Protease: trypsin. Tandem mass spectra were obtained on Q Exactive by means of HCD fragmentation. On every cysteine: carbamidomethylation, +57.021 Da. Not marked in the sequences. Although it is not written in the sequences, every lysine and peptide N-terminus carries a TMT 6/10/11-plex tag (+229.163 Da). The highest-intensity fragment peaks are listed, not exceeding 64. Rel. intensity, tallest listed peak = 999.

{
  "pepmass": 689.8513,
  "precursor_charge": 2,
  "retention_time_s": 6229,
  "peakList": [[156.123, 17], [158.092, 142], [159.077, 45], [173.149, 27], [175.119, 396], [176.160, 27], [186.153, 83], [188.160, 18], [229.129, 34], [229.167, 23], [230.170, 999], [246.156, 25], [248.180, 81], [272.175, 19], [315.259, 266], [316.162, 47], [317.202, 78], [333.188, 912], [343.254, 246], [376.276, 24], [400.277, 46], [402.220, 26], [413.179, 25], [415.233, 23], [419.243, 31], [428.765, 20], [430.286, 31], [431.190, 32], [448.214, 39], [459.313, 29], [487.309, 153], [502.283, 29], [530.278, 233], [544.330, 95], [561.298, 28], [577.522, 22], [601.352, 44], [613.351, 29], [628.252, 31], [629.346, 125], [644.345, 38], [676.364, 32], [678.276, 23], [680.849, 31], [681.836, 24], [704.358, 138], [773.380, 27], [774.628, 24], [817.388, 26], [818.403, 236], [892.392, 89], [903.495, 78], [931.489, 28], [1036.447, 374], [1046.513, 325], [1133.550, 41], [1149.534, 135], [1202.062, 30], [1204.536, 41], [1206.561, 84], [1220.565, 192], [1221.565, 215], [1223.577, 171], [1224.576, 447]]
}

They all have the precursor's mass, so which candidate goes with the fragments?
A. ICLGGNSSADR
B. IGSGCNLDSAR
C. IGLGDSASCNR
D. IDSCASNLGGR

It is B, IGSGCNLDSAR. Totals of matched b and y ions: 5 for A, 16 for B, 4 for C and 3 for D.

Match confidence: very high, 99%
Peak annotations:
158.09,y1-NH3
159.08,internal SA
175.12,y1
229.13,y2-NH3
230.17,whole tag
246.16,y2
315.26,a1
316.16,y3-NH3
333.19,y3
343.25,b1
400.28,b2
431.19,y4-NH3
448.21,y4
459.31,a3
487.31,b3
544.33,b4
561.30,y5
676.36,a5
680.85,parent-H2O 2+
704.36,b5
818.40,b6
892.39,y8
903.50,a7
931.49,b7
1036.45,y10
1046.51,b8
1133.55,b9